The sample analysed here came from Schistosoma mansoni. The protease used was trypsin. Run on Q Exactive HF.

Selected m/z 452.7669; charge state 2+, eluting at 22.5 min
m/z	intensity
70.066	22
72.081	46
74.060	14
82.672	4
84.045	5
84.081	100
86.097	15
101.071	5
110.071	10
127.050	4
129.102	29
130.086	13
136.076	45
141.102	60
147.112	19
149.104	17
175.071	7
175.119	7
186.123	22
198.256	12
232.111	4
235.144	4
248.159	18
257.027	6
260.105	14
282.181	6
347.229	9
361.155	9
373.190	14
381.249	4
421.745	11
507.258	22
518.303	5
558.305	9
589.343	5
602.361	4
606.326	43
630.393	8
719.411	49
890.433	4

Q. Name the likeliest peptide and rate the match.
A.
1. [+57.0215]-KLVC[+57.0215]VTK (90%)

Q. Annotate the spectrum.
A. 84.081 [imm. K-NH3], 719.411 [y6], 72.081 [imm. V], 606.326 [y5], 129.102 [y1-H2O], 186.123 [b1], 507.258 [y4], 147.112 [y1], 248.159 [y2], 86.097 [imm. L/I], 373.190 [int. LVC[+57.0215]], 74.060 [imm. T], 130.086 [y1-NH3], 347.229 [y3], 558.305 [b4], 361.155 [int. C[+57.0215]VT], 282.181 [b2-NH3], 381.249 [b3-NH3]

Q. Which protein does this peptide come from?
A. Putative heat shock protein (A0A3Q0KHG3), residues 527 to 533 (other genes whose proteins hold it: 1).

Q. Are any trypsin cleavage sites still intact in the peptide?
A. 1 missed: after K1.

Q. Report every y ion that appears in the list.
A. y1, y2, y3, y4, y5 and y6.